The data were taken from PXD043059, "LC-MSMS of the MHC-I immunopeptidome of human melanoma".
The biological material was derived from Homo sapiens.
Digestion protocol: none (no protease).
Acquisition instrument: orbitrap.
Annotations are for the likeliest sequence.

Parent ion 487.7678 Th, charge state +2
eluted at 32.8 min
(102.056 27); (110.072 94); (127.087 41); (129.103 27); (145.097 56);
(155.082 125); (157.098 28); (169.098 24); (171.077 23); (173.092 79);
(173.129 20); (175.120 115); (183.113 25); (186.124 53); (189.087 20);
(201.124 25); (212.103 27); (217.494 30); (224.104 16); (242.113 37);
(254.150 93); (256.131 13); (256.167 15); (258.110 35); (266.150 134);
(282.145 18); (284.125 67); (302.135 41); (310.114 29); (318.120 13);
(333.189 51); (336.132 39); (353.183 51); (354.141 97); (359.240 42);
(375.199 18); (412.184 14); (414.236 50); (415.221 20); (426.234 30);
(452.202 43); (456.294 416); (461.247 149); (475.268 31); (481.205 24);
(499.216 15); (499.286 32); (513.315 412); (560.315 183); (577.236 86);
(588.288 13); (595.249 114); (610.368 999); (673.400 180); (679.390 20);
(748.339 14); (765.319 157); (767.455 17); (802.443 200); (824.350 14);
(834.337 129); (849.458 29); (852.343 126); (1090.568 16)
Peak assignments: y_1 (175.120) | y_3 (333.189) | y_4 (461.247) | y_5 (560.315) | y_6 (673.400) | y_7 (802.443) | b_2 (173.092) | b_3 (302.135) | b_4 (415.221) | b_2-18 (155.082) | b_3-18 (284.125) | a_2 (145.097) | E immonium (102.056)
Ranked matches:
  ATELVQASR | confident, 99%
Modifications: none
Molecular formula: C40H71N13O15
Mass error: +1.8 ppm
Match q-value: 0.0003
Taxon: Homo sapiens
Order not shown by the fragments: A1-T2, A7-S8